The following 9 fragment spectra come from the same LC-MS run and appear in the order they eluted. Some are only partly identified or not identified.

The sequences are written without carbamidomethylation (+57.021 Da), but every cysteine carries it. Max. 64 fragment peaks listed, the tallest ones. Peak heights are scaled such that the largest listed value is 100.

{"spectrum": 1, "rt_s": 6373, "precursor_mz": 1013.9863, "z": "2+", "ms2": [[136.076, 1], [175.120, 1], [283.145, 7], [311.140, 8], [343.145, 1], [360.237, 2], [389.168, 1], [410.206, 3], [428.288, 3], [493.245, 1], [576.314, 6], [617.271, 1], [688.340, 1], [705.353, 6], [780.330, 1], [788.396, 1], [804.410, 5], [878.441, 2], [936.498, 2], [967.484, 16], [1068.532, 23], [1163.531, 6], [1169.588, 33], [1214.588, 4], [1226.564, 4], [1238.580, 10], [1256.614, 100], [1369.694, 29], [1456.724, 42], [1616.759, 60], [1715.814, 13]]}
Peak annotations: 1256.614 = y11, 1616.759 = y14, 1456.724 = y13, 1169.588 = y10, 1369.694 = y12, 1068.532 = y9, 967.484 = y8, 1715.814 = y15, 1238.580 = y11-H2O, 311.140 = b2, 283.145 = a2, 576.314 = y5, 705.353 = y6, 804.410 = y7, 410.206 = b3, 360.237 = y3, 688.340 = y6-NH3, 175.120 = y1, 136.076 = imm(Y)
Best hit: FYVCSISTTYVESEGKR at M+1
Posterior probability: 99%
Formula: C89H136N22O30S; Bonds covered: 13 of 16; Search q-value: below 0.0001; Order taken from the database: F1-Y2, S13-E14, G15-K16

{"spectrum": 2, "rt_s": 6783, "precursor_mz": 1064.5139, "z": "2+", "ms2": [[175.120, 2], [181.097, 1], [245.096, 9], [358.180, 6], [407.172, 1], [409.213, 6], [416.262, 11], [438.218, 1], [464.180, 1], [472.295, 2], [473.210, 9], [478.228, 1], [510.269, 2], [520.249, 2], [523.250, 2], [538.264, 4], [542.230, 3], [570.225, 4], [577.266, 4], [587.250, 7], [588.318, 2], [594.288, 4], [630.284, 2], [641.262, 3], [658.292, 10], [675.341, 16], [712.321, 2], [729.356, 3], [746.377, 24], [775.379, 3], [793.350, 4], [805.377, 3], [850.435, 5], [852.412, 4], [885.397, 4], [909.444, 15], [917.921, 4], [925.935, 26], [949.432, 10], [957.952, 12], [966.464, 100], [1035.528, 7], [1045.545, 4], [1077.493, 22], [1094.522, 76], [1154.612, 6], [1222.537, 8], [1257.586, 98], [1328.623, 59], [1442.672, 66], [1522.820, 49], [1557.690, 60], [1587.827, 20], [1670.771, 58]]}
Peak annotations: 966.464 = y9, 1257.586 = y11, 1094.522 = y10, 1442.672 = y13, 1557.690 = y14, 1328.623 = y12, 1670.771 = y15, 746.377 = y7, 1077.493 = y10-NH3, 675.341 = y6, 909.444 = y8, 416.262 = y3, 949.432 = y9-NH3, 245.096 = PM(+15.99) internal, 473.210 = PM(+15.99)ID internal, 587.250 = PM(+15.99)IDN internal, 358.180 = PM(+15.99)I internal, 729.356 = y7-NH3, 588.318 = y5, 175.120 = y1, 464.180 = DNAY internal
Best hit: LVPM(+15.99)IDNAYQGYASGDLQR at M+1
Posterior probability: 98%
Formula: C92H143N25O31S; Bonds covered: 13 of 18; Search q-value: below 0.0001; Order taken from the database: L1-M4, G15-D16, L17-Q18

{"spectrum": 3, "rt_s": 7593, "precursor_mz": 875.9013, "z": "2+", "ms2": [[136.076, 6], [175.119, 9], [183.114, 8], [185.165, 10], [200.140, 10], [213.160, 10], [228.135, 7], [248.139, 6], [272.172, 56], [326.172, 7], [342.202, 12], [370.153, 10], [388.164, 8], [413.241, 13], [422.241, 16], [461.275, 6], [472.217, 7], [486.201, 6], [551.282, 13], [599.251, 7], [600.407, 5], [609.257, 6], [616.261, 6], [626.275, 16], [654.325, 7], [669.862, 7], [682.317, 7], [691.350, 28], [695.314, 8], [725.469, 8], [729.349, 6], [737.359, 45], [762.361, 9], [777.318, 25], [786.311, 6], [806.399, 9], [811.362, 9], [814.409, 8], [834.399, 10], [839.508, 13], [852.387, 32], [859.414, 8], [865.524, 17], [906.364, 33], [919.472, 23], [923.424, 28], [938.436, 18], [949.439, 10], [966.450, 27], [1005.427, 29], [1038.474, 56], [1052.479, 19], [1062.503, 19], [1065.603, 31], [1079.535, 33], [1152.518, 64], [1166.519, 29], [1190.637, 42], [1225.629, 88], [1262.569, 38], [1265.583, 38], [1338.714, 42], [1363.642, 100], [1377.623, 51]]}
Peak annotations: 737.359 = y5, 1265.583 = y10, 852.387 = y6, 923.424 = y7, 422.241 = y3, 626.275 = PLDNAD internal, 551.282 = y4, 200.140 = a2, 370.153 = b3-H2O, 811.362 = y13(2+), 695.314 = b6-H2O, 388.164 = b3, 326.172 = PLD internal, 228.135 = b2, 486.201 = CPLD internal
Best hit: QVCPLDNADWEFQK at M+1
Posterior probability: 98%
Formula: C77H112N20O25S; Bonds covered: 9 of 13; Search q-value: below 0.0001; Order taken from the database: L5-N7, F12-K14

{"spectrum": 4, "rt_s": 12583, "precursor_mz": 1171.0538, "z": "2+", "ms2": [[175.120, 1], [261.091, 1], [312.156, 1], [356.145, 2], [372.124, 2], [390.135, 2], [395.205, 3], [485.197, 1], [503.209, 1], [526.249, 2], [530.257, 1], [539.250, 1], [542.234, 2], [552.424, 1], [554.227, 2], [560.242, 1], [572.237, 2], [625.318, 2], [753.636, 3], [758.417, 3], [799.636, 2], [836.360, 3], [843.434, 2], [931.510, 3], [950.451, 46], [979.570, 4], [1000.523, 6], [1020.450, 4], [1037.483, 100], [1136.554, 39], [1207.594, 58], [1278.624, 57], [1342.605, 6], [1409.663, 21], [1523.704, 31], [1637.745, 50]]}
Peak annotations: 1037.483 = y9, 1207.594 = y11, 1278.624 = y12, 1637.745 = y15, 950.451 = y8, 1136.554 = y10, 1523.704 = y14, 1409.663 = y13, 1020.450 = y9-NH3, 836.360 = y7-NH3, 395.205 = y3, 572.237 = b5-H2O, 526.249 = y4, 372.124 = b3-H2O, 390.135 = b3, 625.318 = y5, 261.091 = b2, 485.197 = b4-H2O, 175.120 = y1, 503.209 = b4
Best hit: EMELSLNNMAAVSPNNVMGYR at M+1
Posterior probability: 99%
Formula: C97H158N28O33S3; Bonds covered: 15 of 20; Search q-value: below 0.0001; Source protein: DnaK family protein (BN1205_070540, B9QLT2); Order taken from the database: E1-M2, S5-L6, P14-N16, G19-Y20

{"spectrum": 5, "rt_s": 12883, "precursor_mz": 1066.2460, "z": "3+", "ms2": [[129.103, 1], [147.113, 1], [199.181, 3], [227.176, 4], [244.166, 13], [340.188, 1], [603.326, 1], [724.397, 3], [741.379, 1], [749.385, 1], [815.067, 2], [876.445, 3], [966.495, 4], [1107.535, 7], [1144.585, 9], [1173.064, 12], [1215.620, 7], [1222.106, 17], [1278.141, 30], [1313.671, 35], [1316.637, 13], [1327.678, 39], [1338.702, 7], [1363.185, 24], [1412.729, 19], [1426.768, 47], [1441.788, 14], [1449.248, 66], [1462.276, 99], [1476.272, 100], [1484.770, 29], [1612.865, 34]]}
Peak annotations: 1476.272 = b28(2+), 1449.248 = y27(2+), 1426.768 = b27(2+), 1484.770 = y28(2+), 1441.788 = b13, 244.166 = y2, 1107.535 = b21-NH3(2+), 227.176 = b2, 199.181 = a2, 340.188 = PIE internal, 147.113 = y1, 129.103 = y1-H2O
Best hit: LLAPIETLVYRGDGDSGEQSEGRPVVLVPK at M+2
Posterior probability: 60%

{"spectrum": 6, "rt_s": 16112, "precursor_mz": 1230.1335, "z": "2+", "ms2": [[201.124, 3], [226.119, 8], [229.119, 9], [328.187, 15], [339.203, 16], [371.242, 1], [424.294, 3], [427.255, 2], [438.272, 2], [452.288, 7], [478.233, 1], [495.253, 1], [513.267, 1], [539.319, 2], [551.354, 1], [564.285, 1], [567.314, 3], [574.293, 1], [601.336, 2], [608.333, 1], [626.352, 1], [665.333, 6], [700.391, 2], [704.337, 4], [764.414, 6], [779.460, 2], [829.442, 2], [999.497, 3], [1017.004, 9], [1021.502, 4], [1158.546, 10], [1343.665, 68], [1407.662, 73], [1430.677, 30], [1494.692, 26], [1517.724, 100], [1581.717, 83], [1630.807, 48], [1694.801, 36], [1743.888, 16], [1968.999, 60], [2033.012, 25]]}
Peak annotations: 1517.724 = y13-CH4SO, 1581.717 = y13, 1407.662 = y11, 1343.665 = y11-CH4SO, 1968.999 = y17-CH4SO, 1630.807 = y14-CH4SO, 1694.801 = y14, 1494.692 = y12, 2033.012 = y17, 339.203 = PQL internal, 1743.888 = y15-CH4SO, 328.187 = b3, 229.119 = b2, 1017.004 = y17(2+), 226.119 = PQ internal, 452.288 = PQLI internal, 665.333 = y5, 704.337 = y11(2+), 1021.502 = y8, 201.124 = a2, 601.336 = y5-CH4SO, 539.319 = PQLIS internal, 438.272 = VPQL internal, 427.255 = b4, 829.442 = y7-CH4SO, 626.352 = PQLISS internal, 564.285 = y4, 371.242 = y3-CH4SO
Best hit: DLVVPQLISSPAW(+31.99)QEVTEM(+15.99)LR
Posterior probability: 85%
Formula: C108H175N27O36S; Mass error: +4.5 ppm; Bonds covered: 10 of 20; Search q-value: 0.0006; Source protein: Serine-threonine phosophatase 2C (BN1205_023920, A0A0F7UXX2); Order taken from the database: D1-L2, P5-L7, P11-W13, Q14-V16, E18-R21

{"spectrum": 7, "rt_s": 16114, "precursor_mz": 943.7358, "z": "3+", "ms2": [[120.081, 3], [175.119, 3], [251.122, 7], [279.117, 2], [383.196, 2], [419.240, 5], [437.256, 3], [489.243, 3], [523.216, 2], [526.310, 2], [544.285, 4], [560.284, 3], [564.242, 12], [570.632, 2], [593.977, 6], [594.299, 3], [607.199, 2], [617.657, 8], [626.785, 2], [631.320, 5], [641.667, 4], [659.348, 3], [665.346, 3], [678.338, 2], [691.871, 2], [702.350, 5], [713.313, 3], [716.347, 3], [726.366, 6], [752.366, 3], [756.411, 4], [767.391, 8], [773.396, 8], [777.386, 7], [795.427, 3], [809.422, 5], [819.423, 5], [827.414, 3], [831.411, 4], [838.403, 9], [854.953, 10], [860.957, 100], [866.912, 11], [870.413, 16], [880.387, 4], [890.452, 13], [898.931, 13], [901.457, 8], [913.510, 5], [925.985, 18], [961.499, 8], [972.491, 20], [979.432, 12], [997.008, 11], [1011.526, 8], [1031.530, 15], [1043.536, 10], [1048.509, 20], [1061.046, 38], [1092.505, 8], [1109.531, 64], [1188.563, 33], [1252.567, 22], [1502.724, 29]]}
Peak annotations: 1188.563 = y11-CH4SO, 1252.567 = y11, 1048.509 = y9, 870.413 = y16(2+), 898.931 = y17(2+), 767.391 = y6, 251.122 = a2, 419.240 = y3, 120.081 = imm(F), 175.119 = y1, 279.117 = b2, 626.785 = y11(2+)
Best hit: MFFGGDDDFGPFGSVGM(+15.99)GSHSNFPFR at M+1
Posterior probability: 90%
Formula: C128H170N32O38S2; Bonds covered: 8 of 25; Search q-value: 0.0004; Order taken from the database: M1-F2, F3-F9, P11-V15, G16-M17, G18-H20, S21-F23, P24-F25

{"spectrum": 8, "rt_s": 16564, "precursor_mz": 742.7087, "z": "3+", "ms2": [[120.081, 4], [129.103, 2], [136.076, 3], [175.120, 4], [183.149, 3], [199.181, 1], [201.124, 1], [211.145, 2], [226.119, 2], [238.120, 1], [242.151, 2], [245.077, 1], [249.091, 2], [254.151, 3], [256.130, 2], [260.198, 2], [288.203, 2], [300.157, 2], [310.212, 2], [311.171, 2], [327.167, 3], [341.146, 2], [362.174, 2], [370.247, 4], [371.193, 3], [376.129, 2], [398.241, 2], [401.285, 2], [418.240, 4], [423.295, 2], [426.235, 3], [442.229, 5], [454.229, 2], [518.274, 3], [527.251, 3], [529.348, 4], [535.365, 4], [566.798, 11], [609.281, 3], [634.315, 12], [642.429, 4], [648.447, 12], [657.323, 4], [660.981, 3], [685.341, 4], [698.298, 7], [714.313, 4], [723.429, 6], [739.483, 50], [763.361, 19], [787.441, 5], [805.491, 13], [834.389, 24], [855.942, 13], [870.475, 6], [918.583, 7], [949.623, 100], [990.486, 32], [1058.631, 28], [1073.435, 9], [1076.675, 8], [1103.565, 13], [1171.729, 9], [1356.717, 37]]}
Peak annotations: 949.623 = y8, 739.483 = y6, 1073.435 = b9, 698.298 = PQDLDE internal, 370.247 = y6(2+), 642.429 = y5, 175.120 = y1, 529.348 = y4, 376.129 = b3, 454.229 = PQDL internal, 288.203 = y2, 341.146 = PQD internal
Best hit: SCQPQDLDEMAPLPLLQLR at M+2
Posterior probability: 85%
Formula: C95H158N26O31S2; Bonds covered: 8 of 18; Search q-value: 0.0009; Source protein: Uncharacterized protein (BN1205_102660, B9QJB6); Order taken from the database: S1-Q3, P4-E9, M10-A11, P12-L13, L16-Q17

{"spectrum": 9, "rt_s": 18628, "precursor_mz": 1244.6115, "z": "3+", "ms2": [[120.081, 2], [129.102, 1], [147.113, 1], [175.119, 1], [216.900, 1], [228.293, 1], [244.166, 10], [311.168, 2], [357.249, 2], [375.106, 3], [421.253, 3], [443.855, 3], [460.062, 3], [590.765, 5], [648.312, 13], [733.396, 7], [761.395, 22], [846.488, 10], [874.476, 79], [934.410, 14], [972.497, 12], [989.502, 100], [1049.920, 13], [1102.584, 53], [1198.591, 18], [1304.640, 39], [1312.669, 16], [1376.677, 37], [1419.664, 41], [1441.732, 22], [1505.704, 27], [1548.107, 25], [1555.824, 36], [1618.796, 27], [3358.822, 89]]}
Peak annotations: 989.502 = b8, 874.476 = b7, 1102.584 = b9, 1419.664 = b12, 1304.640 = b11, 1376.677 = y12, 1505.704 = y13, 1618.796 = y14, 761.395 = b6, 1312.669 = y12-CH4SO, 934.410 = b16-NH3(2+), 648.312 = b5, 972.497 = b8-NH3, 244.166 = y2, 733.396 = a6, 357.249 = y3, 120.081 = imm(F), 147.113 = y1, 129.102 = y1-H2O
Best hit: RSEFQLIDLSDDGFCTLLLENGETKDDLM(+15.99)LPK at M+3
Posterior probability: 90%
Formula: C161H258N40O57S2; Bonds covered: 13 of 31; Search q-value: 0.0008; Source protein: Eukaryotic translation initiation factor 5A (BN1205_000540, A0A0F7V824); Order taken from the database: R1-Q5, S10-D11, G13-L18, N21-M29

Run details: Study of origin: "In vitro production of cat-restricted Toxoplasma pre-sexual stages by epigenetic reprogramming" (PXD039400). The study's record names Homo sapiens and Toxoplasma gondii RH. The sample: strain: RH AP2XII-1 mAID / AP2XI-2 mAID; material: infected human foreskin fibroblast cells; genotype: AP2XII-1 and AP2XI-2 conditional double knockdown (auxin-inducible degron); treatment: indole-3-acetic acid (AP2 depletion); time: 48 h; medium: DMEM with 10% fetal bovine serum. The protease here was trypsin. MS instrument: Q Exactive HF.